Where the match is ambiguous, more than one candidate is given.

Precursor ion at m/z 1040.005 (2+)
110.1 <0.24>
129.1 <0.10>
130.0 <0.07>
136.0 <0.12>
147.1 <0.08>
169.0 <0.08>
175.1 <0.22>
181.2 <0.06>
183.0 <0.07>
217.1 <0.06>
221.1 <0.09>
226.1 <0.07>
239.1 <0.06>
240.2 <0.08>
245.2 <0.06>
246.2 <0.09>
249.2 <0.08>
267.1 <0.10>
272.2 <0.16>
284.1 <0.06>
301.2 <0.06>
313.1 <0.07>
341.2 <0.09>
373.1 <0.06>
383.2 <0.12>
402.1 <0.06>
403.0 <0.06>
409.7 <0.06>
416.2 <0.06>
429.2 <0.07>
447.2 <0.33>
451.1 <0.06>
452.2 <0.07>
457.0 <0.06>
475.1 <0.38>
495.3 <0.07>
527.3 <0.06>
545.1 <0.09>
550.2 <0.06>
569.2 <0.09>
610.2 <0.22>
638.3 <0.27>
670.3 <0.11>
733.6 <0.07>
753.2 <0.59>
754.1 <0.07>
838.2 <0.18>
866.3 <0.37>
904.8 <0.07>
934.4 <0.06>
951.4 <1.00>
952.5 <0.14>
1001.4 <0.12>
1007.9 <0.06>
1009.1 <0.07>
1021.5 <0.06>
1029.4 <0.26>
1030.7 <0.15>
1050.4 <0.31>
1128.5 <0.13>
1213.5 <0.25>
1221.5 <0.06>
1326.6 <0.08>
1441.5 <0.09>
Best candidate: [-17.0265]-QPEHYDLYVPAITWHAR (0.99)
Modified residues: cyclisation to pyroglutamate on the N-terminus
Formula: C98H135N25O26
Monoisotopic mass: 2078.0010 Da
Peak labels: y1 (175.1) | y2 (246.2) | y3 (383.2) | y4 (569.2) | y5 (670.3) | y8 (951.4) | y9 (1050.4) | y10 (1213.5) | y11 (1326.6) | b4 (475.1) | b5 (638.3) | b6 (753.2) | b7 (866.3) | b8 (1029.4) | b9 (1128.5) | y8-NH3 (934.4) | b4-H2O (457.0) | a4 (447.2) | a5 (610.2) | a8 (1001.4) | immonium H (110.1) | immonium Y (136.0) | b6 isotope (754.1) | y8 isotope (952.5)

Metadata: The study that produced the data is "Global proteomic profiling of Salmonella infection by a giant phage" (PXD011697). Source species: Salmonella phage SPN3US. Experimental condition: material: cells; medium: M9CA medium with glucose. The enzyme used for digestion was trypsin. Measurements were performed with Orbitrap Fusion Lumos as the instrument. Fragments were measured at unit resolution, so match them within 0.5 m/z.